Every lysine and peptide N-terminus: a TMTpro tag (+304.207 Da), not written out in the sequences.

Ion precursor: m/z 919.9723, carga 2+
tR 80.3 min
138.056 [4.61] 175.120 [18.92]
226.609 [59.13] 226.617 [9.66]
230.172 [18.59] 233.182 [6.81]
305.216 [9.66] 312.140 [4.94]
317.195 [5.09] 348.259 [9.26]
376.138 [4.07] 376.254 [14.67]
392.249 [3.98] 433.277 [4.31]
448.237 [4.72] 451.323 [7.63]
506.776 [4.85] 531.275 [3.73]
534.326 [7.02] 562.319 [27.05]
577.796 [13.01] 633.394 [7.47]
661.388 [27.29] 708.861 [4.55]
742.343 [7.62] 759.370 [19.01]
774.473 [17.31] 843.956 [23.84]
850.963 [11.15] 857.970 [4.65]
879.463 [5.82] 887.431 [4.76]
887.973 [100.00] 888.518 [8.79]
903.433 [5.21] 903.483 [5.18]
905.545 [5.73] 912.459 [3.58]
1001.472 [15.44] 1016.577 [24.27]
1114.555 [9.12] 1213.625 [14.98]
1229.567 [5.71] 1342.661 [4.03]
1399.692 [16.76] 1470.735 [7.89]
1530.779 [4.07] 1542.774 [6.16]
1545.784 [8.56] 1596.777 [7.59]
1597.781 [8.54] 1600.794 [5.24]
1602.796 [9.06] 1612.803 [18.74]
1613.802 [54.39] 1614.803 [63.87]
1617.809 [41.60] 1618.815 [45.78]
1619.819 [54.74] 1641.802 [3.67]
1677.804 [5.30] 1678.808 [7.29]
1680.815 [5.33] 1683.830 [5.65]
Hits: {"AGEVINQPM[+15.9949]MMAAR": "55%", "AGEVINQPMM[+15.9949]MAAR": "40%"}
Too few site-determining ions to place the modification firmly.
Source protein: Vinculin (Vcl, Q64727)
Protein positions: 890-903
Annotated peaks for the leading candidate: 175.120 (y1), 305.216 (cleaved tag), 317.195 (y3), 348.259 (a1), 376.254 (b1), 433.277 (b2), 448.237 (y4), 534.326 (a3), 562.319 (b3), 633.394 (a4), 661.388 (b4), 759.370 (y7-64), 774.473 (b5), 887.431 (y8-64), 887.973 (precursor-64^2), 888.518 (b6), 1001.472 (y9-64), 1016.577 (b7), 1114.555 (y10-64), 1213.625 (y11-64), 1342.661 (y12-64), 1399.692 (y13-64)

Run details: Source organism: Mus musculus. Neocortex tissue fractions run on short gels, in-gel trypsin digestion, TMT 18-plex labelling, pooling, basic pH reverse phase fractionation, nano C18 LC-MS/MS (90 min gradient) in data-dependent HCD mode on an Orbitrap. Sample conditions: run type: fraction series; material: neocortex; fraction: basic pH fraction 64. The proteins were cleaved with trypsin. For these measurements the instrument was Orbitrap Exploris 480 and fragmentation was done by HCD.